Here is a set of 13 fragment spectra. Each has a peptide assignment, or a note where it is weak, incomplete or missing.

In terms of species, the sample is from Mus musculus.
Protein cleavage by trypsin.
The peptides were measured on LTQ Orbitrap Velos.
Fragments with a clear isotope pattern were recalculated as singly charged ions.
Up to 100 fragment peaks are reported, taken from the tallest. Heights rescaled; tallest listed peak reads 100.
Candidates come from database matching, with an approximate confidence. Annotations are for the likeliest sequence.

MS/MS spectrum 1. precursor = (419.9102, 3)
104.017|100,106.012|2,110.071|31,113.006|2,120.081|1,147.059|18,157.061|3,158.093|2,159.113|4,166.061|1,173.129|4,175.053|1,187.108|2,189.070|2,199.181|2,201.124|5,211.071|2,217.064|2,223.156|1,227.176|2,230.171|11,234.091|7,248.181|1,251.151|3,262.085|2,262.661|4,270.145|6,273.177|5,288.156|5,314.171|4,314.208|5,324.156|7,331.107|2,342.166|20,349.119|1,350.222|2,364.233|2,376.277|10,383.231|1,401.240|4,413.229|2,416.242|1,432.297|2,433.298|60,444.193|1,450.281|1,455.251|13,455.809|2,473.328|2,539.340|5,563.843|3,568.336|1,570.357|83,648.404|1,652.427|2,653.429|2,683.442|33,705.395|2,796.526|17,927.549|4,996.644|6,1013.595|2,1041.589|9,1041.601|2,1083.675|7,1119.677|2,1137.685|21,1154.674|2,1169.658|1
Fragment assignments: 376.277 is y1+ +K(+229.16), 433.298 is y2+ +G, 570.357 is y3+ +H, 683.442 is y4+ +L, 796.526 is y5+ +L, 996.644 is y7+ +SI, 1083.675 is y8+ +S, 262.085 is b2+ +C(+71.04)S, 349.119 is b3+ +S, 331.107 is b3-H2O+, 444.193 is b4-H2O+, 147.059 is a1+, 234.091 is a2+, 173.129 is int. SI-CO, 199.181 is int. IL-CO, 201.124 is int. SI, 223.156 is int. LH-CO, 227.176 is int. IL, 251.151 is int. LH, 270.145 is int. SSI-H2O, 288.156 is int. SSI, 314.208 is int. SIL, 364.233 is int. LLH, 401.240 is int. SSIL, 110.071 is imm H, 230.171 is intact tag
Possible identities:
1) C(+71.04)SSILLHGK(+229.16) 99%
Chemical formula: C52[13C]4H97N14[15N]O15S; Protein: Sodium/potassium-transporting ATPase subunit alpha-1 (Atp1a1, Q8VDN2)

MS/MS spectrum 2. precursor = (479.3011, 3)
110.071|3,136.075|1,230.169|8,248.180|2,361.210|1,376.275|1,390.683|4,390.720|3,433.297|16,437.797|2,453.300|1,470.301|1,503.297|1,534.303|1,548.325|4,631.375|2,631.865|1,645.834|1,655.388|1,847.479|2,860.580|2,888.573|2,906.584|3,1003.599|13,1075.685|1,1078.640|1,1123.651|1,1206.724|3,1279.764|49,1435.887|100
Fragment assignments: 376.275 is y1+ +K(+229.16), 433.297 is y2+ +G, 548.325 is y3+ +N(+0.98), 1075.685 is y6+ +K(+229.16)GL, 361.210 is b1+ +(+229.16)-M, 888.573 is b4+ +K(+229.16)GL, 1003.599 is b5+ +N(+0.98), 860.580 is a4+, 1435.887 is prec+, 230.169 is intact tag
Possible identities:
1) (+229.16)-MK(+229.16)GLN(+0.98)GK(+229.16) 98%
Chemical formula: C55[13C]12H117N12[15N]3O16S; Protein: Spectrin alpha chain, non-erythrocytic 1 (Sptan1, P16546)

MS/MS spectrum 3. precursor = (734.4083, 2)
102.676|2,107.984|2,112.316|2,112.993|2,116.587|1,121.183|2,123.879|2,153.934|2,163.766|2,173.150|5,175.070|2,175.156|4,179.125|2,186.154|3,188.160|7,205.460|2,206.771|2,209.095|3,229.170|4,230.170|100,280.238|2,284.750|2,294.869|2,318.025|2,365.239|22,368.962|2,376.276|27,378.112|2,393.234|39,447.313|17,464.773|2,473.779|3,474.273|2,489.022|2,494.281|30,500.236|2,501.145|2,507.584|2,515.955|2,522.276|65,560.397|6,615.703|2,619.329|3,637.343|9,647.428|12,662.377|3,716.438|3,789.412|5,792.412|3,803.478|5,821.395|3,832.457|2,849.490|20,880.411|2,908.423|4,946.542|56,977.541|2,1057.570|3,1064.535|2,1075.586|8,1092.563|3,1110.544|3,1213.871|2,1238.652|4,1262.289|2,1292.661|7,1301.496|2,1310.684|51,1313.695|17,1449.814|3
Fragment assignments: 376.276 is y1+ +K(+229.16), 447.313 is y2+ +A, 560.397 is y3+ +L, 647.428 is y4+ +S, 849.490 is y6+ +N(+0.98)S, 946.542 is y7+ +P, 473.779 is y7++, 1075.586 is y8+ +E, 393.234 is b1+ +(+229.16)-Y, 522.276 is b2+ +E, 619.329 is b3+ +P, 821.395 is b5+ +N(+0.98)S, 908.423 is b6+ +S, 832.457 is y6-NH3+, 464.773 is y7-H2O++, 1057.570 is y8-H2O+, 365.239 is a1+, 494.281 is a2+, 175.070 is int. SS, 500.236 is int. PN(+0.98)SSL, 230.170 is intact tag
Possible identities:
1) (+229.16)-YEPN(+0.98)SSLAK(+229.16) 80%

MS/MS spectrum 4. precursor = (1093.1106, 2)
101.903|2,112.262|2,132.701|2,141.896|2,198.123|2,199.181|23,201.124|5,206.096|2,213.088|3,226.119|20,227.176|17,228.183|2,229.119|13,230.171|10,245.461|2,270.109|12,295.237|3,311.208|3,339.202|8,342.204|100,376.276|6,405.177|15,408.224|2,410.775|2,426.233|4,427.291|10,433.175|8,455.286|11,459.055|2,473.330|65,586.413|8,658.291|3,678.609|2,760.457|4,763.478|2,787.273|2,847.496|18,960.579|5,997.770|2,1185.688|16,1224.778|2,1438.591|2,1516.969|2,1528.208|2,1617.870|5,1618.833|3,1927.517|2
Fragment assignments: 376.276 is y1+ +K(+229.16), 473.330 is y2+ +P, 586.413 is y3+ +L, 760.457 is y4+ +C(+71.04), 847.496 is y5+ +S, 960.579 is y6+ +I, 1185.688 is y8+ +PQ, 1617.870 is y12+, 227.176 is b2+ +II, 342.204 is b3+ +D, 455.286 is b4+ +L, 199.181 is a2+, 427.291 is a4+, 198.123 is int. PQ-CO, 201.124 is int. IS, 213.088 is int. PD, 226.119 is int. PQ, 229.119 is int. ID, 270.109 is int. PDG, 339.202 is int. PQI, 426.233 is int. PQIS, 433.175 is int. PDGY, 230.171 is intact tag
Possible identities:
1) IIDLIPDGYPQISC(+71.04)LPK(+229.16) 99%
Chemical formula: C98[13C]4H166N21[15N]O28S; Protein: Sodium/potassium-transporting ATPase subunit beta-3 (Atp1b3, P97370)

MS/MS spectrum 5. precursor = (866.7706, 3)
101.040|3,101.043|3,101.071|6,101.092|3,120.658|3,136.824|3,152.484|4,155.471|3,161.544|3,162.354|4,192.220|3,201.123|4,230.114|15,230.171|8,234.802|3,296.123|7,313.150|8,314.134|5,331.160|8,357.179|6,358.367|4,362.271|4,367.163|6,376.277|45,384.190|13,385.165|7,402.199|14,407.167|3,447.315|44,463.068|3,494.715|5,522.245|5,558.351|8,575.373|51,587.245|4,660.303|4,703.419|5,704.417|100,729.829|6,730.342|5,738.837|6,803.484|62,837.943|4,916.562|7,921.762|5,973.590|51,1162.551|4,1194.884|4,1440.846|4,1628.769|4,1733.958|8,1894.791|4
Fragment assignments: 376.277 is y1+ +K(+229.16), 447.315 is y2+ +A, 575.373 is y3+ +Q, 704.417 is y4+ +E, 803.484 is y5+ +V, 916.562 is y6+ +L, 973.590 is y7+ +G, 230.114 is b2+ +QT, 331.160 is b3+ +T, 402.199 is b4+ +A, 558.351 is y3-NH3+, 313.150 is b3-H2O+, 314.134 is b3-NH3+, 384.190 is b4-H2O+, 101.071 is a1+, 357.179 is int. VEQ, 230.171 is intact tag
Possible identities:
1) QTTAPATM(+15.99)STAASGTTMGLVEQAK(+229.16) 55%
2) QTTAPATMSTAASGTTM(+15.99)GLVEQAK(+229.16) 30%
Protein: Calcium/calmodulin-dependent protein kinase type II subunit beta (Camk2b, P28652)

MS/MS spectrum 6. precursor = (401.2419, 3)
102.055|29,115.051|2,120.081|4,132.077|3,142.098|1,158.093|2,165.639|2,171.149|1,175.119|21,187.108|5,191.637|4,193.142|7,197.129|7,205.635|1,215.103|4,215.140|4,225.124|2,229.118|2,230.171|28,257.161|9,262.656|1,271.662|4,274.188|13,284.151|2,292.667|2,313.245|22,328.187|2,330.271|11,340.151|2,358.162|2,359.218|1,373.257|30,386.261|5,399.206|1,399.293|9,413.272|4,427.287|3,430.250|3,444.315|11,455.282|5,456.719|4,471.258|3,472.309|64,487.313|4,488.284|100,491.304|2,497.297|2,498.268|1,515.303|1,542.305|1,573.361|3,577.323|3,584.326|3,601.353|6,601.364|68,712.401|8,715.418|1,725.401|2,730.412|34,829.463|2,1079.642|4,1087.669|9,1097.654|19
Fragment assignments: 175.119 is y1+ +R, 274.188 is y2+ +V, 373.257 is y3+ +V, 488.284 is y4+ +D, 601.364 is y5+ +L, 730.412 is y6+ +E, 1087.669 is y7+ +K(+229.16), 472.309 is b2+ +NK(+229.16), 601.353 is b3+ +E, 829.463 is b5+ +LD, 158.093 is y1-NH3+, 257.161 is y2-NH3+, 471.258 is y4-NH3+, 712.401 is y6-H2O+, 455.282 is b2-NH3+, 584.326 is b3-NH3+, 292.667 is b3-NH3++, 444.315 is a2+, 573.361 is a3+, 187.108 is int. DV-CO, 215.103 is int. DV, 229.118 is int. LD, 328.187 is int. LDV, 340.151 is int. ELD-H2O, 358.162 is int. ELD, 487.313 is int. K(+229.16)E, 715.418 is int. K(+229.16)ELD, 102.055 is imm E, 230.171 is intact tag
Possible identities:
1) NK(+229.16)ELDVVR 99%
Chemical formula: C49[13C]4H93N14[15N]O16; Protein: Formin-like protein 2 (Fmnl2, A2APV2)

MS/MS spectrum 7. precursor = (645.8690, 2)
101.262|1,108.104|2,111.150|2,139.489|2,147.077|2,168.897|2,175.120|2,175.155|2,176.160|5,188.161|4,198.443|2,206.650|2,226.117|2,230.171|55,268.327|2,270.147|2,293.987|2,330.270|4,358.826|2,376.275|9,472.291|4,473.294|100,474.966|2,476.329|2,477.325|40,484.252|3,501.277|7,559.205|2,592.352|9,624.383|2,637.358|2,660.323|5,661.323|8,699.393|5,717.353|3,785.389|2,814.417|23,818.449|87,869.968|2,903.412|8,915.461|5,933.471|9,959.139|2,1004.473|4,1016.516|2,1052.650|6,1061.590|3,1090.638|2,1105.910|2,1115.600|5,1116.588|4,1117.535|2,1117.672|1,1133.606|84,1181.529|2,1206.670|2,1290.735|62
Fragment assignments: 376.275 is y1+ +K(+229.16), 477.325 is y2+ +T, 592.352 is y3+ +D, 818.449 is y5+ +PE, 933.471 is y6+ +D, 473.294 is b2+ +K(+229.16)D, 699.393 is b4+ +PE, 814.417 is b5+ +D, 915.461 is b6+ +T, 330.270 is a1+, 637.358 is prec-NH3++, 1290.735 is prec+, 230.171 is intact tag
Possible identities:
1) K(+229.16)DPEDTK(+229.16) 45%

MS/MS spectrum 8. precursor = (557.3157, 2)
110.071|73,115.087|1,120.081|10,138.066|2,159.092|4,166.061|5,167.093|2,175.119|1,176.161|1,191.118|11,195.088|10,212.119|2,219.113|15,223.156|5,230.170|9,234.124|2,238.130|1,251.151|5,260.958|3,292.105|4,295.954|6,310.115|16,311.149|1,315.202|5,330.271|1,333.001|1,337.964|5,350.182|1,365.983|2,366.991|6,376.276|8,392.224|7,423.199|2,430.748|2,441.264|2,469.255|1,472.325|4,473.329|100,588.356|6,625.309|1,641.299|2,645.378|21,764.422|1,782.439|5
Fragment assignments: 376.276 is y1+ +K(+229.16), 473.329 is y2+ +P, 588.356 is y3+ +D, 645.378 is y4+ +G, 782.439 is y5+ +H, 219.113 is b2+ +FA, 469.255 is b4+ +IH, 641.299 is b6+ +GD, 764.422 is y5-H2O+, 191.118 is a2+, 441.264 is a4+, 167.093 is int. HG-CO, 195.088 is int. HG, 223.156 is int. IH-CO, 251.151 is int. IH, 310.115 is int. HGD, 423.199 is int. IHGD, 110.071 is imm H, 120.081 is imm F, 230.170 is intact tag
Possible identities:
1) FAIHGDPK(+229.16) 99%
Chemical formula: C49[13C]4H81N12[15N]O13; Protein: Tubulin polymerization-promoting protein family member 3 (Tppp3, Q9CRB6)

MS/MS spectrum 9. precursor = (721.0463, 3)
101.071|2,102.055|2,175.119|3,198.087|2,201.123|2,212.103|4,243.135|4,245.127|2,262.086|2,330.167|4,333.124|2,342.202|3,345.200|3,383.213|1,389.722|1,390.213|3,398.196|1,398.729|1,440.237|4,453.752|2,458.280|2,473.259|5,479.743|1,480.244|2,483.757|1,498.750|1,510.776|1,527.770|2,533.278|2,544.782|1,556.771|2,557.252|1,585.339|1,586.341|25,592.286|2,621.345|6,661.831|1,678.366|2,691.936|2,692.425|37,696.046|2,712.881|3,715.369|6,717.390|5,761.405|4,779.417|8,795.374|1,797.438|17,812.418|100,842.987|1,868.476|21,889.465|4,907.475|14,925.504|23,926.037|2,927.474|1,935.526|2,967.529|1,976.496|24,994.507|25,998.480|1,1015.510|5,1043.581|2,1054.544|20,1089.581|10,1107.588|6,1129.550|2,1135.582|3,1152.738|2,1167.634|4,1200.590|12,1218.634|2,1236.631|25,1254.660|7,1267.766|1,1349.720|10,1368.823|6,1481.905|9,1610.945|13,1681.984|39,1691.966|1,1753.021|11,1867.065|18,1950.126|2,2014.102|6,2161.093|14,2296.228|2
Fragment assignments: 175.119 is y1+ +R, 383.213 is y3+ +AH, 440.237 is y4+ +G, 715.369 is y6+ +FQ, 812.418 is y7+ +P, 925.504 is y8+ +L, 1054.544 is y9+ +E, 527.770 is y9++, 1167.634 is y10+ +L, 1254.660 is y11+ +S, 345.200 is b1+ +(+229.16)-N(+0.98), 458.280 is b2+ +L, 621.345 is b3+ +Y, 678.366 is b4+ +G, 779.417 is b5+ +T, 907.475 is b6+ +Q, 994.507 is b7+ +S, 1107.588 is b8+ +L, 1236.631 is b9+ +E, 1349.720 is b10+ +L, 398.196 is y7-NH3++, 761.405 is b5-H2O+, 889.465 is b6-H2O+, 976.496 is b7-H2O+, 1089.581 is b8-H2O+, 1218.634 is b9-H2O+, 201.123 is int. SL, 243.135 is int. LE, 245.127 is int. PF, 330.167 is int. SLE, 101.071 is imm Q, 102.055 is imm E
Possible identities:
1) (+229.16)-N(+0.98)LYGTQSLELPFQGAHR 99%
Chemical formula: C94[13C]4H150N25[15N]O29; Protein: Myelin-associated glycoprotein (Mag, P20917)

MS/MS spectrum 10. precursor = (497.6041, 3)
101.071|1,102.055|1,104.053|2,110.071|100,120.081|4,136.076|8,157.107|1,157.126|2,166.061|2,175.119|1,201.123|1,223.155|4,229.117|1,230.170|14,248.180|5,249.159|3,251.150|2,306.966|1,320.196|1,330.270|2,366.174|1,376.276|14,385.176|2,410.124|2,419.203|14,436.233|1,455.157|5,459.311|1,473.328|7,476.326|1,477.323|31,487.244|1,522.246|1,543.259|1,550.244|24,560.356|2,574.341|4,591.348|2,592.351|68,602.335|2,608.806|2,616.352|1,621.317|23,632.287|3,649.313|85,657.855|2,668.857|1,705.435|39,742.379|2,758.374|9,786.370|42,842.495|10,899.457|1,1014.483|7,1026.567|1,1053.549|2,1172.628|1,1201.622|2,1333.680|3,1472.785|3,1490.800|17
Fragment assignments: 376.276 is y1+ +K(+229.16), 477.323 is y2+ +T, 592.351 is y3+ +D, 705.435 is y4+ +I, 842.495 is y5+ +H, 419.203 is b3+ +RFD, 550.244 is b4+ +M, 649.313 is b5+ +V, 786.370 is b6+ +H, 899.457 is b7+ +I, 1014.483 is b8+ +D, 459.311 is y2-H2O+, 574.341 is y3-H2O+, 632.287 is b5-NH3+, 385.176 is b6-NH3++, 522.246 is a4+, 621.317 is a5+, 758.374 is a6+, 1490.800 is prec+, 201.123 is int. ID-CO, 223.155 is int. HI-CO, 229.117 is int. ID, 251.150 is int. HI, 366.174 is int. HID, 104.053 is imm M, 110.071 is imm H, 120.081 is imm F, 230.170 is intact tag
Possible identities:
1) RFDMVHIDTK(+229.16) 99%
Chemical formula: C63[13C]4H108N17[15N]O18S; Protein: Disheveled-associated activator of morphogenesis 2 (Daam2, Q80U19)

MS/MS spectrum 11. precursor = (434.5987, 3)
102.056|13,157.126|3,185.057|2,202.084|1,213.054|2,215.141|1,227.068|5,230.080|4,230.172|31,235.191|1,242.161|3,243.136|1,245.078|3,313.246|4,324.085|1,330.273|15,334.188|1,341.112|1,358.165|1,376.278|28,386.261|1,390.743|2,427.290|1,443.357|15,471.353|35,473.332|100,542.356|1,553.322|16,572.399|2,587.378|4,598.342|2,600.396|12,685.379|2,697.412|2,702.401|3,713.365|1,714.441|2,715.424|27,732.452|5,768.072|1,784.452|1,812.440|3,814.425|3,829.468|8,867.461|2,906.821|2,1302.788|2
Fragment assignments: 376.278 is y1+ +K(+229.16), 473.332 is y2+ +P, 587.378 is y3+ +N, 702.401 is y4+ +D, 471.353 is b2+ +K(+229.16)L, 600.396 is b3+ +E, 715.424 is b4+ +D, 829.468 is b5+ +N, 685.379 is y4-NH3+, 814.425 is y5-NH3+, 697.412 is b4-H2O+, 812.440 is b5-NH3+, 330.273 is a1+, 443.357 is a2+, 572.399 is a3+, 202.084 is int. DN-CO, 215.141 is int. LE-CO, 227.068 is int. ED-H2O, 230.080 is int. DN, 243.136 is int. LE, 245.078 is int. ED, 358.165 is int. LED, 102.056 is imm E, 230.172 is intact tag
Possible identities:
1) K(+229.16)LEDNPK(+229.16) 75%
2) (+229.16)-KLEDNPK(+229.16) 10%
Protein: Elongation factor 1-alpha 2 (Eef1a2, P62631)

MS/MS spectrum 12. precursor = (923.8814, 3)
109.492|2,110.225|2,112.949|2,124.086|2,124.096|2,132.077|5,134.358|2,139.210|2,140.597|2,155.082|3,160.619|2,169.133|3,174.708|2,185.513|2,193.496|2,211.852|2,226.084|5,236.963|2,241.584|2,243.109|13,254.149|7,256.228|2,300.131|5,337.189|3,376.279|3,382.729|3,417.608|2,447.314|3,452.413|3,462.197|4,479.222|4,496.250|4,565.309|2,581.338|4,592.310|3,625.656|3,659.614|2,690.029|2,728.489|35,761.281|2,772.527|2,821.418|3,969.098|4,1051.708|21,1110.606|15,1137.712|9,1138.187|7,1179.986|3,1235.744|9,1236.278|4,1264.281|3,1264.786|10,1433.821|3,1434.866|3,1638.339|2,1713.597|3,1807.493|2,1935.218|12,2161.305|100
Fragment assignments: 376.279 is y1+ +K(+229.16), 447.314 is y2+ +A, 728.489 is y5+ +PAL, 1051.708 is y8+ +PII, 1935.218 is y14+, 2161.305 is y16+ +PE, 1137.712 is y17++ +I, 1235.744 is y19++ +PV, 1264.281 is y20++ +G, 243.109 is b2+ +NQ, 300.131 is b3+ +G, 496.250 is b5+ +PV, 226.084 is b2-NH3+, 479.222 is b5-NH3+, 592.310 is b6-NH3+, 155.082 is int. GP, 254.149 is int. GPV
Possible identities:
1) NQGPVIPEPVK(+229.16)SQDPIIPALAK(+229.16) 90%
Chemical formula: C121[13C]8H215N29[15N]2O35; Protein: Microtubule-associated protein 6 (Map6, Q7TSJ2)

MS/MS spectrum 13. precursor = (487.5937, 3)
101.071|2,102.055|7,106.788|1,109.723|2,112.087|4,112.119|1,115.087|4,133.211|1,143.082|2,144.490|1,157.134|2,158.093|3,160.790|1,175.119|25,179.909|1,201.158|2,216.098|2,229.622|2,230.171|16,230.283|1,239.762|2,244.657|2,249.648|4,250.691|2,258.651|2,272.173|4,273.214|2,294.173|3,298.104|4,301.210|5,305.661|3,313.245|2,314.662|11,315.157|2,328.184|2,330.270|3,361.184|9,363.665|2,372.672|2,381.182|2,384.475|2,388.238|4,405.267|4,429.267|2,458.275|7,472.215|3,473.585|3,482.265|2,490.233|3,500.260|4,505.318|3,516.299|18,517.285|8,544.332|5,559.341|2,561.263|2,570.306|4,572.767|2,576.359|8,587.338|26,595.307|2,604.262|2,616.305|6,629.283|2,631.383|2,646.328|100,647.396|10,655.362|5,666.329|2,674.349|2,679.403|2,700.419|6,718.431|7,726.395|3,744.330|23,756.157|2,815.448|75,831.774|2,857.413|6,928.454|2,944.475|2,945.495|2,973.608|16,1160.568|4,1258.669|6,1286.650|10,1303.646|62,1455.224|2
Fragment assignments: 175.119 is y1+ +R, 361.184 is y3+ +GE, 517.285 is y4+ +R, 646.328 is y5+ +E, 381.182 is y6++ +N(+0.98), 1160.568 is y10+, 301.210 is b1+ +(+229.16)-A, 388.238 is b2+ +S, 516.299 is b3+ +Q, 587.338 is b4+ +A, 700.419 is b5+ +L, 815.448 is b6+ +N(+0.98), 1286.650 is b10+, 158.093 is y1-NH3+, 500.260 is y4-NH3+, 314.662 is y5-H2O++, 315.157 is y5-NH3++, 744.330 is y6-NH3+, 372.672 is y6-NH3++, 857.413 is y7-NH3+, 928.454 is y8-NH3+, 570.306 is b4-NH3+, 273.214 is a1+, 559.341 is a4+, 1258.669 is a10+, 216.098 is int. SQ, 472.215 is int. ERGE, 101.071 is imm Q, 102.055 is imm E, 112.087 is imm R-NH3, 230.171 is intact tag
Possible identities:
1) (+229.16)-ASQALN(+0.98)ERGER 99%
Chemical formula: C56[13C]4H102N19[15N]O22; Protein: Syntaxin-binding protein 6 (Stxbp6, Q8R3T5)